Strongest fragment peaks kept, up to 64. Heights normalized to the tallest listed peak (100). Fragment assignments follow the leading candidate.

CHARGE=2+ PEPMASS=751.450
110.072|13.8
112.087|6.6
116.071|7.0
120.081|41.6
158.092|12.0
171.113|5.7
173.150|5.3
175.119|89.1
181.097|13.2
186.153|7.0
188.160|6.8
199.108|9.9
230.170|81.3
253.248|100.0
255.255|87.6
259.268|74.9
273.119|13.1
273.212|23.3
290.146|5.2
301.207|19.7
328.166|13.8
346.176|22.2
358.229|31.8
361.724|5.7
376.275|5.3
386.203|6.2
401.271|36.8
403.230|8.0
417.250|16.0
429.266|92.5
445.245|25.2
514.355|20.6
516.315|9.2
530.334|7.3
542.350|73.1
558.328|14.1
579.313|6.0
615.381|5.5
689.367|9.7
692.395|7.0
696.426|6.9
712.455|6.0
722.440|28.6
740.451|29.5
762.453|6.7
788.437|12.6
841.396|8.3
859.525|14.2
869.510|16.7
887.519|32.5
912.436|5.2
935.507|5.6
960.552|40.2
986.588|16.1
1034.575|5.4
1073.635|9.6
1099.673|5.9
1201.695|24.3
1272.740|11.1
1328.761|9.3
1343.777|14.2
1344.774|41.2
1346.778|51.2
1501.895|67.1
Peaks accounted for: 175.119 y1+ +R | 290.146 y2+ +D | 403.230 y3+ +L | 516.315 y4+ +L | 615.381 y5+ +V | 762.453 y6+ +F | 960.552 y8+ +PT | 1073.635 y9+ +L | 1201.695 y11+ +GA | 301.207 b1+ +[+229.1629]-A | 358.229 b2+ +G | 429.266 b3+ +A | 542.350 b4+ +L | 740.451 b6+ +PT | 887.519 b7+ +F | 986.588 b8+ +V | 1099.673 b9+ +L | 158.092 y1-NH3+ | 273.119 y2-NH3+ | 386.203 y3-NH3+ | 722.440 b6-H2O+ | 869.510 b7-H2O+ | 273.212 a1+ | 401.271 a3+ | 514.355 a4+ | 712.455 a6+ | 859.525 a7+ | 1501.895 parent+ | 171.113 internal PT-CO | 181.097 internal PT-H2O | 199.108 internal PT | 328.166 internal PTF-H2O | 346.176 internal PTF | 445.245 internal PTFV | 558.328 internal PTFVL | 112.087 Imm-R-NH3 | 120.081 Imm-F | 230.170 intact tag
Candidates, best first:
1) [+229.1629]-AGALPTFVLLDR (0.99)
Molecular formula: C67[13C]4H117N16[15N]O18
Share of listed intensity explained: 65%
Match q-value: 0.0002
Protein match: Vacuolar-sorting receptor 1 (KIW84_065788, A0A9D4WDZ6)
Measured neutral mass: 1500.885 Da
Order not shown by the fragments: P5-T6
Apparently also in the isolation window: [+229.1629]-LSSGDVFVIPAGHPVAVK[+229.1629] [z=3] - 376.275 y1+ | 689.367 b5+ | 788.437 b6+ | 935.507 b7+ | 1034.575 b8+

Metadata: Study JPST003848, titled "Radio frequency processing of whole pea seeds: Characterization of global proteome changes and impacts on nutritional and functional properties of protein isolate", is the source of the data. The sample derives from Lathyrus oleraceus subsp. oleraceus. The sample: material: seed protein isolate. Protein cleavage by trypsin. Acquisition was done on Q Exactive.